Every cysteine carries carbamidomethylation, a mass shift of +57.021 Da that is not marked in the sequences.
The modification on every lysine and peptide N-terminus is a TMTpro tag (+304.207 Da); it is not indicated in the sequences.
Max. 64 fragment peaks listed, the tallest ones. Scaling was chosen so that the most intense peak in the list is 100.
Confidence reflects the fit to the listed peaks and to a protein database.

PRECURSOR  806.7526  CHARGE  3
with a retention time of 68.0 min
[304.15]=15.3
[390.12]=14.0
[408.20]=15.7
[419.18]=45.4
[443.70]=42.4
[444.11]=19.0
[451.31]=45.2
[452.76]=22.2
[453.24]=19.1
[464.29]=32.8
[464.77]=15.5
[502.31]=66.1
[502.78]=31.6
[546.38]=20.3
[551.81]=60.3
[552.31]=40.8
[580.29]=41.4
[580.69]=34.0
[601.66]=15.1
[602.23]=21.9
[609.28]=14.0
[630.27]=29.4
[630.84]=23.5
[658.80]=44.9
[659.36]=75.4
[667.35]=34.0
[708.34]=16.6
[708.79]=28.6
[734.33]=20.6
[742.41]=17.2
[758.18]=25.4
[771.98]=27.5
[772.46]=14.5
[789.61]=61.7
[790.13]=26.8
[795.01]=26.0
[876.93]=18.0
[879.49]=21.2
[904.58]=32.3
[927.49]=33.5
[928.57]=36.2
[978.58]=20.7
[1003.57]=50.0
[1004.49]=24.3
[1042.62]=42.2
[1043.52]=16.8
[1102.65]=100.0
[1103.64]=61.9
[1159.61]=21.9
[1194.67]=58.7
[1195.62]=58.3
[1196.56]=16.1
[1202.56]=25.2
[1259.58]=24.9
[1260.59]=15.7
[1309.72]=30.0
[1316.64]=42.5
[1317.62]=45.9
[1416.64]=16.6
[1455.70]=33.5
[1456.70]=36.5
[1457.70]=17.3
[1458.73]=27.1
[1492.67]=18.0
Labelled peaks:
* 451.31 = y1
* 667.35 = y3
* 927.49 = y5
* 464.29 = y5++
* 1042.62 = y6
* 1202.56 = y7
* 1259.58 = y8
* 630.27 = y8++
* 1316.64 = y9
* 658.80 = y9++
* 708.79 = y10++
* 758.18 = y11++
* 546.38 = b3
* 904.58 = b7
* 452.76 = b7++
* 1003.57 = b8
* 1102.65 = b9
* 551.81 = b9++
* 1159.61 = b10
* 580.69 = b10++
* 609.28 = b11++
* 795.01 = b14++
* 876.93 = b15++
* 1004.49 = b8 iso1
* 1043.52 = y6 iso1
* 1103.64 = b9 iso1
* 1260.59 = y8 iso1
Hits:
* AGIADTAVVGGCDPYSEK [very strong]
PTMs: only the fixed ones
Molecular formula: C92[13C]14H170N22[15N]4O35S
Monoisotopic mass: 2417.2394 Da
Precursor mass error: -1.4 ppm
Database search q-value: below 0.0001
Precursor neutral mass: 2417.236 Da
Residues the ladder does not order: A1-I3, A4-A7, S16-E17

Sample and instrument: Sample source (organism): Streptomyces formicae. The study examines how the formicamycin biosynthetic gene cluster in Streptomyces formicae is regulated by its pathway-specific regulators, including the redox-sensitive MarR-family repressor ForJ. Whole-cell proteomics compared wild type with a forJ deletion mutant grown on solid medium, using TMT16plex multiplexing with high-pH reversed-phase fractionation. Experimental condition: material: whole-cell biomass; medium: SFM agar; time: 5 days growth. Peptides were produced with trypsin as the protease. The instrument was Orbitrap Eclipse, and the fragmentation method was CID. Fragment tolerance: 0.5 m/z.